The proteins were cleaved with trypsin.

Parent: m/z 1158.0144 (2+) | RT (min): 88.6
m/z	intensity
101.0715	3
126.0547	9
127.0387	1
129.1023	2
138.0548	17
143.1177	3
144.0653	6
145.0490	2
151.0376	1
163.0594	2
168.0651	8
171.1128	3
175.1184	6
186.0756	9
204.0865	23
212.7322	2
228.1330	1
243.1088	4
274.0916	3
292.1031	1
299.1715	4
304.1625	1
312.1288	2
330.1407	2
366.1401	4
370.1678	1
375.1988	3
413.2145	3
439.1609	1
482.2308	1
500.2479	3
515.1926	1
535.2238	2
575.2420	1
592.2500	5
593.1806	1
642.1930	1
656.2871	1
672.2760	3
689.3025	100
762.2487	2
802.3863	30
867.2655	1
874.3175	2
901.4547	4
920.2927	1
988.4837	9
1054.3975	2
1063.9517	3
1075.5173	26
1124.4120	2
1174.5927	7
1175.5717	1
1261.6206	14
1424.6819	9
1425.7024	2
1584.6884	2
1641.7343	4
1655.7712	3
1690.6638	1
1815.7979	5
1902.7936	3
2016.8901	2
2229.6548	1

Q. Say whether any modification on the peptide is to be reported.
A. Yes, list propionamide on C6, carbamidomethylation on C8 and carbamidomethylation on C18.

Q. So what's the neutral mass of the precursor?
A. 2314.014 Da. Working: subtract the proton mass 1.00728 from the m/z, then multiply by 2.

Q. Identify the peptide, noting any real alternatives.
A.
  AVQNSC[Propionamide]GC[Carbamidomethyl]YSVSSVLPGC[Carbamidomethyl]AER - 90%

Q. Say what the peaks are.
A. y6 689.3025, y7 802.3863, y10 1075.5173, y12 1261.6206, y9 988.4837, y13 1424.6819, y11 1174.5927, y1 175.1184, y5 592.2500, y16 1815.7979, b3 299.1715, y15 1641.7343, y8 901.4547, internal QN 243.1088, y19-H2O^2 1063.9517, imm Q 101.0715, y6-NH3 672.2760, y3 375.1988, b2 171.1128, a2 143.1177, b5 500.2479, b4 413.2145, y17 1902.7936, internal QNS 330.1407, y4 535.2238, b8-NH3 874.3175, b9 1054.3975, internal QNS-H2O 312.1288, b10-NH3 1124.4120, b5-H2O 482.2308, y2 304.1625, b6-H2O 656.2871, internal PGC[Carbamidomethyl]AE 515.1926, internal VQ 228.1330

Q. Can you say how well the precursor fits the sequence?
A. Computed m/z 1158.0143, giving +0.1 ppm error.

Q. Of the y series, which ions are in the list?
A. y1, y2, y3, y4, y5, y6, y7, y8, y9, y10, y11, y12, y13, y15, y16 and y17.

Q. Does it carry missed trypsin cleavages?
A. Missed sites: 0.